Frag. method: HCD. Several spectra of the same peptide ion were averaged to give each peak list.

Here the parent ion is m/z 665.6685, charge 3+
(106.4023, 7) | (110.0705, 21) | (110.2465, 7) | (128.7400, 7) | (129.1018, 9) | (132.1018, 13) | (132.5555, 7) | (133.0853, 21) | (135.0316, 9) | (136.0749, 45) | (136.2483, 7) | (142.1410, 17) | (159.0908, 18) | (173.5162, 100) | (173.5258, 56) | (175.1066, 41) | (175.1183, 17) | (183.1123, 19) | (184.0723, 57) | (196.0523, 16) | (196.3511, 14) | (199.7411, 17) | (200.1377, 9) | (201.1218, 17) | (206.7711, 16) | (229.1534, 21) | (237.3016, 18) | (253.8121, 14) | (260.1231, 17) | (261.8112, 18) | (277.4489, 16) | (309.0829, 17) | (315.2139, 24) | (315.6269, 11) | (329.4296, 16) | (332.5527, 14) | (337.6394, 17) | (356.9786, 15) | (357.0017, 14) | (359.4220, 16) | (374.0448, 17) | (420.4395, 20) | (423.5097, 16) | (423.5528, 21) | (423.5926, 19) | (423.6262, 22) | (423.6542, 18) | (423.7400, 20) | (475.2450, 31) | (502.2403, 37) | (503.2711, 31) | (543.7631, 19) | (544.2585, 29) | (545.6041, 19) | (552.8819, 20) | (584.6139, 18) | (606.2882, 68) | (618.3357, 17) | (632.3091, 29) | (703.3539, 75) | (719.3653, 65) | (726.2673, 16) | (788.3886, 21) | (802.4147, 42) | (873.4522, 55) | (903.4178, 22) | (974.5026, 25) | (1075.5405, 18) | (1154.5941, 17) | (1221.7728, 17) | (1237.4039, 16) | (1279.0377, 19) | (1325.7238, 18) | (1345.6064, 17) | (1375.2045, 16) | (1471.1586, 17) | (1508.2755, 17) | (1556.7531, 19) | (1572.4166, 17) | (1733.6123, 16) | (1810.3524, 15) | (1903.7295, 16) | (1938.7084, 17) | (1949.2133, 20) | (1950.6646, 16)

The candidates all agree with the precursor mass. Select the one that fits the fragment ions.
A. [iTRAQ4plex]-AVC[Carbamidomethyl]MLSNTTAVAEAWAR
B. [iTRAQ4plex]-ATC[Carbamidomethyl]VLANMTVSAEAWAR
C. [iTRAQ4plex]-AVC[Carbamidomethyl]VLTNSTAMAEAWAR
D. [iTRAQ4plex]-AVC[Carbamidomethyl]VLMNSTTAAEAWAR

Select A ([iTRAQ4plex]-AVC[Carbamidomethyl]MLSNTTAVAEAWAR). Matched b and y ions by option: 12 for A, 4 for B, 6 for C and 6 for D.

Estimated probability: 99%
Marked peaks: imm W (159.0908); y_1 (175.1183); b_2 (315.2139); b_3 (475.2450); y_4 (503.2711); b_4 (606.2882); y_5 (632.3091); y_6 (703.3539); b_5 (719.3653); b_6-H2O (788.3886); y_7 (802.4147); y_8 (873.4522); b_7-NH3 (903.4178); y_9 (974.5026); y_10 (1075.5405)